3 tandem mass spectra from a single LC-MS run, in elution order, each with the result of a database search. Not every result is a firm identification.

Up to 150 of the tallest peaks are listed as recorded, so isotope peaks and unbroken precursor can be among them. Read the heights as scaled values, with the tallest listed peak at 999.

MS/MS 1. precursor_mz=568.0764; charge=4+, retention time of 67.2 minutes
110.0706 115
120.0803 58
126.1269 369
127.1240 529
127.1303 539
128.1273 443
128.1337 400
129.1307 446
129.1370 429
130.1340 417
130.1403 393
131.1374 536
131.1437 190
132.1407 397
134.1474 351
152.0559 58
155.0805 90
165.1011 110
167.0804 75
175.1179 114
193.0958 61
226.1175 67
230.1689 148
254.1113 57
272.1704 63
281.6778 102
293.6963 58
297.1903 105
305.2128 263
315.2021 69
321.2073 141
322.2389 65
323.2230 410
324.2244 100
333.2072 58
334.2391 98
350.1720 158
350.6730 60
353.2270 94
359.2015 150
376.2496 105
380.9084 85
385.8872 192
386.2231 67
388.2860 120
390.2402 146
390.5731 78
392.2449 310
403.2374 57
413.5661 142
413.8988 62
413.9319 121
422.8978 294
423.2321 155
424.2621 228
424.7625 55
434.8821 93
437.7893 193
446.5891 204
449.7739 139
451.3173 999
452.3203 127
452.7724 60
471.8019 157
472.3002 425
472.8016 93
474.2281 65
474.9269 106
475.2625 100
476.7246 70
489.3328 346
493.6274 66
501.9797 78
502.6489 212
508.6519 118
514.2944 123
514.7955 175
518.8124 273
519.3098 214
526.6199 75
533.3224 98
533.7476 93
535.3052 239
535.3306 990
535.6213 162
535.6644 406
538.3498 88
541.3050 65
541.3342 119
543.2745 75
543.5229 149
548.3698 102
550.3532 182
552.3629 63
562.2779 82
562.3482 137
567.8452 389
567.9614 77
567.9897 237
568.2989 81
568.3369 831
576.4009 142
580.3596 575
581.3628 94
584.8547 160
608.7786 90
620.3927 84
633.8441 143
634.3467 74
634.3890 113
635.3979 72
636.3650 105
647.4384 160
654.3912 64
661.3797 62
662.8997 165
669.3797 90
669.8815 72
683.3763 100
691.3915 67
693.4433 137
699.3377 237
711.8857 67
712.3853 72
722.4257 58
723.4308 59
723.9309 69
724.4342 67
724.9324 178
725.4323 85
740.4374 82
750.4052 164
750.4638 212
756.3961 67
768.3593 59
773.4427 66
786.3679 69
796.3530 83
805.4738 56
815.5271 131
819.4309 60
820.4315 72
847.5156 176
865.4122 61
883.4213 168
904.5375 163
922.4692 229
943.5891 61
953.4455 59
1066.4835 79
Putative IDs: {"(+304.21)-K(+304.21)HS(+79.97)PQVGPGLEK(+304.21)": "98%"}
Precursor mass error: -2.1 ppm
Explained intensity: 44%
Residues the ladder does not order: K1-H2, S3-Q5
Explained peaks: Imm-H = 110.0706; tag reporter = 126.1269; tag reporter = 127.1240; tag reporter = 127.1303; tag reporter = 128.1273; tag reporter = 128.1337; tag reporter = 129.1307; tag reporter = 129.1370; tag reporter = 130.1340; tag reporter = 130.1403; tag reporter = 131.1374; tag reporter = 131.1437; tag reporter = 132.1407; tag reporter = 134.1474; y2-H2O++ = 281.6778; tag ion = 305.2128; b5+++ = 422.8978; b5+++ 13C = 423.2321; y5++ = 424.2621; y5++ 13C = 424.7625; b2++ = 437.7893; y1 = 451.3173; y1 13C = 452.3203; y6++ = 452.7724; b3-H3PO4++ = 472.3002; b3-H3PO4++ 13C = 472.8016; b7+++ = 474.9269; b7+++ 13C = 475.2625; y2-H2O = 562.3482; y2 = 580.3596; y2 13C = 581.3628; b5-H3PO4++ = 584.8547; b5++ = 633.8441; b5++ 13C = 634.3467; b6-H3PO4++ = 634.3890; b7-H3PO4++ = 662.8997; b6++ = 683.3763; y3 = 693.4433; b7++ = 711.8857; b7++ 13C = 712.3853; y4 = 750.4638; y5 = 847.5156; y6 = 904.5375; b3-H3PO4 = 943.5891

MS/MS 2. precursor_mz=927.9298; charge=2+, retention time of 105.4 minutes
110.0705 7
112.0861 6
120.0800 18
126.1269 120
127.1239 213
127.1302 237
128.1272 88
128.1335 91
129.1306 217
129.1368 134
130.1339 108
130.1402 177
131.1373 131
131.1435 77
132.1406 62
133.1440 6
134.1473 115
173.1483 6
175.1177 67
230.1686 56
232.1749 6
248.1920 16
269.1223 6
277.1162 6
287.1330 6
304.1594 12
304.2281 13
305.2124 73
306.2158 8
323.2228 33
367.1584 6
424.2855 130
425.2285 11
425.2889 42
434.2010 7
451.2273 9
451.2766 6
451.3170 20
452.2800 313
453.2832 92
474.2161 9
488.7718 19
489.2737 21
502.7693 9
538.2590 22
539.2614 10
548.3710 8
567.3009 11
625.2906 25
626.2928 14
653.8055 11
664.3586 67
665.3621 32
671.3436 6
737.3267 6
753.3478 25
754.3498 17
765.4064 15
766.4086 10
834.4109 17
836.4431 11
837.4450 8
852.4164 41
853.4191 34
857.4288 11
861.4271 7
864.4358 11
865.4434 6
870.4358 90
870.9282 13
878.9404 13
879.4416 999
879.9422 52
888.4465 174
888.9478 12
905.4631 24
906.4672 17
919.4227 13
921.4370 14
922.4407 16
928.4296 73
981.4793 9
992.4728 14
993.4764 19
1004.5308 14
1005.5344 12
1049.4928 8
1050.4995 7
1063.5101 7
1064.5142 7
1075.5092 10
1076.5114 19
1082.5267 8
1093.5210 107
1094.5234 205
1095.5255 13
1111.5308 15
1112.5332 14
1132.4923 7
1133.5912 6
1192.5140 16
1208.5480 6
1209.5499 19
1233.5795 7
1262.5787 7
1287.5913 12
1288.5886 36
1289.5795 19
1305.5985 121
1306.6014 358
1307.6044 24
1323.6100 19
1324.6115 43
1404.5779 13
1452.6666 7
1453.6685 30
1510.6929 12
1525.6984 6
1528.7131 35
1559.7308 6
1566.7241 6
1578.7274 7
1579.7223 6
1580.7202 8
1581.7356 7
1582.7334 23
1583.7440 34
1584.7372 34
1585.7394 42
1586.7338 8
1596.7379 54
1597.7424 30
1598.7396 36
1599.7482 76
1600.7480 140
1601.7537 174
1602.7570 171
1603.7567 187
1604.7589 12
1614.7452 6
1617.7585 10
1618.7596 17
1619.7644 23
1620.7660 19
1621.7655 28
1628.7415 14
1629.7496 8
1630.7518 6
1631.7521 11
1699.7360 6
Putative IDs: {"(+304.21)-FPDTAS(+79.97)VQSSFER": "99%"}
Precursor mass error: -3.8 ppm
Explained intensity: 45%
Residues the ladder does not order: P2-D3
Explained peaks: Imm-R-NH3 = 112.0861; Imm-F = 120.0800; tag reporter = 126.1269; tag reporter = 127.1239; tag reporter = 127.1302; tag reporter = 128.1272; tag reporter = 128.1335; tag reporter = 129.1306; tag reporter = 129.1368; tag reporter = 130.1339; tag reporter = 130.1402; tag reporter = 131.1373; tag reporter = 131.1435; tag reporter = 132.1406; tag reporter = 133.1440; tag reporter = 134.1473; y1 = 175.1177; y2-NH3 = 287.1330; y2 = 304.1594; tag ion = 305.2124; tag ion 13C = 306.2158; a1 = 424.2855; a1 13C = 425.2889; y3-NH3 = 434.2010; y3 = 451.2273; b1 = 452.2800; b1 13C = 453.2832; y4 = 538.2590; y4 13C = 539.2614; y5 = 625.2906; y5 13C = 626.2928; b3 = 664.3586; b3 13C = 665.3621; y6 = 753.3478; y6 13C = 754.3498; b4 = 765.4064; b4 13C = 766.4086; y7-H2O = 834.4109; b5 = 836.4431; b5 13C = 837.4450; y7 = 852.4164; y7 13C = 853.4191; parent-H3PO4++ = 878.9404; b6-H3PO4 = 905.4631; b6-H3PO4 13C = 906.4672; parent-NH3++ = 919.4227; y8-H3PO4 = 921.4370; y8-H3PO4 13C = 922.4407; y9-H3PO4 = 992.4728; b7-H3PO4 = 1004.5308; b7-H3PO4 13C = 1005.5344; y10-H3PO4 = 1093.5210; y11-H3PO4 = 1208.5480; y12-H3PO4 = 1305.5985

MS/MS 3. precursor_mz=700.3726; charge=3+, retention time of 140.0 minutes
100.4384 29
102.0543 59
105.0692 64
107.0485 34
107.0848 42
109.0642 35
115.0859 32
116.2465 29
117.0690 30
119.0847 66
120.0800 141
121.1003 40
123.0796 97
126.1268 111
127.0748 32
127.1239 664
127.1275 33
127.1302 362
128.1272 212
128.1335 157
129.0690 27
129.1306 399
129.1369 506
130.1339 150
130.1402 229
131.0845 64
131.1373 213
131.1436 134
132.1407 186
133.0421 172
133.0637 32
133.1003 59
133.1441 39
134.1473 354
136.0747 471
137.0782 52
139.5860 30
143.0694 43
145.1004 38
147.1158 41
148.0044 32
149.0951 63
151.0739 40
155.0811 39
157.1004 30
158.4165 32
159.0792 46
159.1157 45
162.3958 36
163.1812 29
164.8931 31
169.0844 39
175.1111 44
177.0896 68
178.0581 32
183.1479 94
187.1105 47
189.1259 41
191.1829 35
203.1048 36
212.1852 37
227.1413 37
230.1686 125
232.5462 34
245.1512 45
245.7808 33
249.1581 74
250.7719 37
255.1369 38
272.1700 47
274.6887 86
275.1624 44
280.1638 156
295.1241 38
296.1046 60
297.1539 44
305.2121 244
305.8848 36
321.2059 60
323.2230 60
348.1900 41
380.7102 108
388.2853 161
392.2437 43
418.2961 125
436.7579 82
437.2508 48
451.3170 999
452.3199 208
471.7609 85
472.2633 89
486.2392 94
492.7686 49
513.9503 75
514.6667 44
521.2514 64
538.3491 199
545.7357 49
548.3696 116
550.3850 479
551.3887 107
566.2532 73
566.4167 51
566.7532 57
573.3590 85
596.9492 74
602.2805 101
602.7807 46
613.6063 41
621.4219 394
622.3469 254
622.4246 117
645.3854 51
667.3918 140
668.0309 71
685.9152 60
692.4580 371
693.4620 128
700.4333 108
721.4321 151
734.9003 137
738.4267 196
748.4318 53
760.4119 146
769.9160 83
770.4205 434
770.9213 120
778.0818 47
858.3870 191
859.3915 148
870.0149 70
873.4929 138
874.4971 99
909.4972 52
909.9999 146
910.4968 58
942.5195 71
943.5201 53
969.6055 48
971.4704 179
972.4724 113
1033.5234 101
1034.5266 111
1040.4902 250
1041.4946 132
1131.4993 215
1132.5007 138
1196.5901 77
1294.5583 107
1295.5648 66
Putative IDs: {"(+304.21)-LGS(+79.97)TDLC(+57.02)YIAAVK(+304.21)": "55%", "(+304.21)-LGST(+79.97)DLC(+57.02)YIAAVK(+304.21)": "40%"}
Explained peaks under the best match: tag reporter = 126.1268; tag reporter = 127.1239; tag reporter = 127.1275; tag reporter = 127.1302; tag reporter = 128.1272; tag reporter = 128.1335; tag reporter = 129.1306; tag reporter = 129.1369; tag reporter = 130.1339; tag reporter = 130.1402; tag reporter = 131.1373; tag reporter = 131.1436; tag reporter = 132.1407; Imm-C(cam) = 133.0421; tag reporter = 133.1441; tag reporter = 134.1473; Imm-Y = 136.0747; Imm-Y 13C = 137.0782; tag ion = 305.2121; int YIA = 348.1900; b1 = 418.2961; y1 = 451.3170; y1 13C = 452.3199; y2 = 550.3850; y2 13C = 551.3887; y3 = 621.4219; y3 13C = 622.4246; b4-H3PO4 = 645.3854; y4 = 692.4580; y4 13C = 693.4620; b5-H3PO4 = 760.4119; b5 = 858.3870; b5 13C = 859.3915; b6-H3PO4 = 873.4929; b6-H3PO4 13C = 874.4971; b6 = 971.4704; b6 13C = 972.4724; b7-H3PO4 = 1033.5234; b7-H3PO4 13C = 1034.5266; b7 = 1131.4993; b7 13C = 1132.5007; b8-H3PO4 = 1196.5901; b8 = 1294.5583; b8 13C = 1295.5648

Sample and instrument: Conditions of this sample: fraction: 6. enzyme=trypsin. Tandem mass spectra were obtained by HCD.